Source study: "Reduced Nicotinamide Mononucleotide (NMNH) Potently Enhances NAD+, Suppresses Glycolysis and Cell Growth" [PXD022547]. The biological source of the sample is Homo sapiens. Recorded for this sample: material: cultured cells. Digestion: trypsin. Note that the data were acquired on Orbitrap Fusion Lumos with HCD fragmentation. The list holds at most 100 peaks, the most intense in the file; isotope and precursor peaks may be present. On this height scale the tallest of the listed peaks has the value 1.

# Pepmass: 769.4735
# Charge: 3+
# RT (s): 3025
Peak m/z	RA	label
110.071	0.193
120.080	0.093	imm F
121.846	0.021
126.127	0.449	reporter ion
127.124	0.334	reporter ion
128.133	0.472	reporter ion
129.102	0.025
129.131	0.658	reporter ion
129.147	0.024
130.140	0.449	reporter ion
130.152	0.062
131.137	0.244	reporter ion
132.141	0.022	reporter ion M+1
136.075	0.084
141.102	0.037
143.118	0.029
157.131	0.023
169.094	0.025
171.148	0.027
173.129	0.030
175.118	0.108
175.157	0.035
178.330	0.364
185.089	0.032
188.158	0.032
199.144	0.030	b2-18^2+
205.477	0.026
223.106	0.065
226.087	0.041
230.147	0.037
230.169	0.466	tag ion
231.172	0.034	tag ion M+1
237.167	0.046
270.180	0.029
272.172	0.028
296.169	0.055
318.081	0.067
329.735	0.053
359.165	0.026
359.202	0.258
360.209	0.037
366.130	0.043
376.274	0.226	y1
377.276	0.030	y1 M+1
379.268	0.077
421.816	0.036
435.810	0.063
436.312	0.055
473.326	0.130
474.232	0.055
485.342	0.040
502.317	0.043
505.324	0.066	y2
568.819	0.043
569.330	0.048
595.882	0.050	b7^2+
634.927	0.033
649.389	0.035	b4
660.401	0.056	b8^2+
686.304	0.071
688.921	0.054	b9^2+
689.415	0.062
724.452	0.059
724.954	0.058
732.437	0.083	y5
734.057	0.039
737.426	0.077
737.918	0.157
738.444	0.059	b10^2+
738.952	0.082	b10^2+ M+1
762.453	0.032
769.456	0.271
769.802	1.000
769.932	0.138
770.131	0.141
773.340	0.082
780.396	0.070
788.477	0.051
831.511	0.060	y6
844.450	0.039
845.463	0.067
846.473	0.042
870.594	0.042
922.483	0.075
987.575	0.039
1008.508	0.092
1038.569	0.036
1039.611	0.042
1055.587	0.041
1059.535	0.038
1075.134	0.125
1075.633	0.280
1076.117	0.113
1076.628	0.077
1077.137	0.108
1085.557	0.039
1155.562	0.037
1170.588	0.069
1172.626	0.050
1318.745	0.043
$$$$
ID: K[TMT6plex]GFSIAK[TMT6plex]EGVVGAVEK[TMT6plex] - 0.50; else [TMT6plex]-KGFSIAK[TMT6plex]EGVVGAVEK[TMT6plex] - 0.35
From protein: Gamma-synuclein (SNCG, O76070) | Position in protein: 6-21 | Neutral mass: 2305.399 Da